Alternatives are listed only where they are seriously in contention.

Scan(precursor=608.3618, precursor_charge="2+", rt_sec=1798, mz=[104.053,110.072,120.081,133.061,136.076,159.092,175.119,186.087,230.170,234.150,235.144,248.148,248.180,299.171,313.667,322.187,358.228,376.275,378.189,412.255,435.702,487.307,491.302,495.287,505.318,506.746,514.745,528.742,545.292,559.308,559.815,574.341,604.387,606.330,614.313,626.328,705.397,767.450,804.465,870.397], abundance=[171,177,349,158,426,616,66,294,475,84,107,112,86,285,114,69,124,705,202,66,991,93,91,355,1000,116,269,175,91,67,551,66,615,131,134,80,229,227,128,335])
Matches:
  ANILVVDDK(tmt), 99%
Mods: a TMT 6/10/11-plex tag on K9
Theoretical neutral mass: 1214.7073 Da
Precursor mass error: +1.4 ppm
Share of listed intensity explained: 23%
Cleavages seen: 7 of 8
Taxon: Oceanidesulfovibrio marinus
Peak assignments:
186.087  b2
230.170  cleaved tag
299.171  b3
376.275  y1
412.255  b4
491.302  y2
606.330  y3
705.397  y4
804.465  y5

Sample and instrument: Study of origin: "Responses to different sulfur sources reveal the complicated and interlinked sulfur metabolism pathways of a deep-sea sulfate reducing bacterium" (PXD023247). Species: Oceanidesulfovibrio marinus. Sample conditions: run type: fraction series; strain: CS1; material: cells. The protease used was trypsin. MS/MS on Q Exactive Plus, fragmentation by HCD.